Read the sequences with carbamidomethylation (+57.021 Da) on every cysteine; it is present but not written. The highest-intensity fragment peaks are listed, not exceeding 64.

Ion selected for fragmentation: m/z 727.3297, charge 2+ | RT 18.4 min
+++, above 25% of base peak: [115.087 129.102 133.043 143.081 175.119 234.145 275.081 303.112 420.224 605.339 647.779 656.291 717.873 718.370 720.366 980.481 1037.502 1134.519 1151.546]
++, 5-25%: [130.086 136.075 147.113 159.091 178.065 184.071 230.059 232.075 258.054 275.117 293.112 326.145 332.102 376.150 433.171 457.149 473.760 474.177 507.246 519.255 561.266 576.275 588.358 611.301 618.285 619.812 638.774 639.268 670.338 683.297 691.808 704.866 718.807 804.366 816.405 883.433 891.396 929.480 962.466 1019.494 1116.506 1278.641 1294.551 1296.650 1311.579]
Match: AACNGPYDGKWSK
Conf.: 0.99
Formula: C63H92N18O20S | Theoretical neutral mass: 1452.6456 Da | Matched intensity: 74% | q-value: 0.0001 | Stretches of unproven order: G9-K10
Peak assignments: 115.087 -> a2+, 129.102 -> y1-H2O+, 130.086 -> y1-NH3+, 133.043 -> imm. C(cam), 136.075 -> imm. Y, 143.081 -> b2+, 147.113 -> y1+, 159.091 -> imm. W, 232.075 -> internal AC, 234.145 -> y2+, 275.081 -> internal CN, 275.117 -> a3+, 303.112 -> b3+, 332.102 -> internal CNG, 376.150 -> internal PYD, 420.224 -> y3+, 433.171 -> internal GPYD, 457.149 -> b5-NH3+, 474.177 -> b5+, 519.255 -> y9++, 561.266 -> internal PYDGK, 576.275 -> y10++, 605.339 -> y5+, 647.779 -> y11-NH3++, 656.291 -> y11++, 683.297 -> y12-NH3++, 691.808 -> y12++, 720.366 -> y6+, 883.433 -> y7+, 962.466 -> y8-H2O+, 980.481 -> y8+, 1019.494 -> y9-H2O+, 1037.502 -> y9+, 1134.519 -> y10-NH3+, 1151.546 -> y10+, 1294.551 -> y11-NH3+, 1311.579 -> y11+

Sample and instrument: Sample from Homo sapiens. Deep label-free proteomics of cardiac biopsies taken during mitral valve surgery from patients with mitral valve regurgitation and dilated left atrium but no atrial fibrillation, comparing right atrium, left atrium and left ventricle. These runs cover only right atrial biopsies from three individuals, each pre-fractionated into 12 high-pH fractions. Experimental condition: material: right atrium biopsy; clinical group: mitral valve regurgitation; fraction: 4. Protease: trypsin. Fragmentation: HCD; instrument: Q Exactive.